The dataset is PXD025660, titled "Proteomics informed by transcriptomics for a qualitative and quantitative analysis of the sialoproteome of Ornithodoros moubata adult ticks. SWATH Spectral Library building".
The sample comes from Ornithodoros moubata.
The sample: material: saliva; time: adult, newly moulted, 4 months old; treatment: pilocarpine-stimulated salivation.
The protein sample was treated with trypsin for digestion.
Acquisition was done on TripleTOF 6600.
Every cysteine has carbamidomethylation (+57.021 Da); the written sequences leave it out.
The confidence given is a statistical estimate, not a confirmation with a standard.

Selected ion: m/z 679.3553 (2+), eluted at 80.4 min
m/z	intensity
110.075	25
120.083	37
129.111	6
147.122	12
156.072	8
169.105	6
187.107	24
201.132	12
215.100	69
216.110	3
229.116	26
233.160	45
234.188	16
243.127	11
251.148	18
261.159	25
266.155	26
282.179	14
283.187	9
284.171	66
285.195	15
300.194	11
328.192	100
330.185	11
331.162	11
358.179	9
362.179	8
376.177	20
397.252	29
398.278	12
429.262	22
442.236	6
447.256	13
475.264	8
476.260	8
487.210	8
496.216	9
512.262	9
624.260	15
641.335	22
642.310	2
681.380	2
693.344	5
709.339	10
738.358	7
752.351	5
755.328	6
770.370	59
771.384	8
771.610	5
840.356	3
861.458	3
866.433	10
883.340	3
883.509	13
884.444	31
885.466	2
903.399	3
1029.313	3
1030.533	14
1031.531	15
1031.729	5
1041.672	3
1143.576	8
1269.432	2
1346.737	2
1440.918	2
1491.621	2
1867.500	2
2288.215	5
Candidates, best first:
  VDLFLEEDLHK [firm, 99%]
Formula: C62H96N14O20; Precursor mass error: +2.6 ppm; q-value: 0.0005; Protein match: Vitellogenin-1 (A0A1Z5LIL2); Position in protein: 556-566; Species: Ornithodoros moubata; Order taken from the database: V1-D2, E7-D8, H10-K11
Peaks accounted for: 110.075: imm H, 120.083: imm F, 187.107: a2, 215.100: b2, 229.116: int DL, 251.148: int LH, 261.159: int LF, 284.171: y2, 300.194: a3, 328.192: b3, 397.252: y3, 442.236: y7^2, 447.256: a4, 475.264: b4, 487.210: int LEED, 641.335: y5, 752.351: y6-H2O, 770.370: y6, 771.384: y6 13C, 866.433: y7-NH3, 1030.533: y8, 1031.531: y8 13C, 1143.576: y9